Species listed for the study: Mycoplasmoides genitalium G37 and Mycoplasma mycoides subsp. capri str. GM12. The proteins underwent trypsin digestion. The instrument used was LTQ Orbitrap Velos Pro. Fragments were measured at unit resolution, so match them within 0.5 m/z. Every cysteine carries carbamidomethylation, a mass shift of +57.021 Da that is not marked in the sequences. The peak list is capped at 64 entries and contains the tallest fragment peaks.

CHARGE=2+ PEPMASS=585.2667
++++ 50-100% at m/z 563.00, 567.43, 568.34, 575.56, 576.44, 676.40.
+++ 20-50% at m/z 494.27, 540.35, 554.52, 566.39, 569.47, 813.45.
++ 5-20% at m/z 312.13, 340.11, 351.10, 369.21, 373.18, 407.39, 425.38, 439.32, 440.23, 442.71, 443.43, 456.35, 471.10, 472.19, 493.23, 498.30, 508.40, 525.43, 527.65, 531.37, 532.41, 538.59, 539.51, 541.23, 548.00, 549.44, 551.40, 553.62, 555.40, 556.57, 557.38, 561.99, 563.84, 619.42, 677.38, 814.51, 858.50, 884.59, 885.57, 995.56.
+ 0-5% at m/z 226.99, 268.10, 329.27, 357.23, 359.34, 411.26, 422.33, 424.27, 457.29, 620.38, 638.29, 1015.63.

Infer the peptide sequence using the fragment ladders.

Precursor m/z 585.2667, charge 2+, neutral mass 1168.519 Da.

y-ion series, C-terminus onward, starting at 19.018 (water plus a proton):
y2 312.13: +293.11 = possibly H + R
y4 532.41: +220.28 = possibly G + Y
y5 619.42: +87.01 = S
y6 676.40: +56.98 = G
y7 813.45: +137.05 = H
y8 884.59: +71.14 = A
y9 1015.63: +131.04 = M
Whole peptide (MH+) minus the last y ion: 153.90 = possibly G + P

b series, read from the N-terminus, beginning at a proton (1.007):
b? 357.23: +356.22 = a gap that this step does not resolve
b? 494.27: +137.04 = H
b? 551.40: +57.13 = G
b? 638.29: +86.89 = S
b? 858.50: +220.21 = possibly G + Y
b? 995.56: +137.06 = H
From the end of the b ladder to the whole peptide (MH+, less water): 155.96 = R

From these steps alone: [gap 153.90]MAHGS[gap 220.21]HR.

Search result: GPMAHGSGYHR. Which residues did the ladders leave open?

- GP: calculated 154.074, observed 153.90
- GY: calculated 220.085, observed 220.21
Whole peptide: calculated 1168.520 Da, measured 1168.519.

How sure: 0.99
Peak identities:
268.10: b3-H2O
312.13: y2
329.27: a4
357.23: b4
407.39: y7^2
442.71: y8^2
494.27: b5
498.30: b10^2
508.40: y9^2
532.41: y4
551.40: b6
576.44: parent-H2O^2
619.42: y5
638.29: b7
676.40: y6
813.45: y7
814.51: y7 iso1
858.50: b9
884.59: y8
885.57: y8 iso1
995.56: b10
1015.63: y9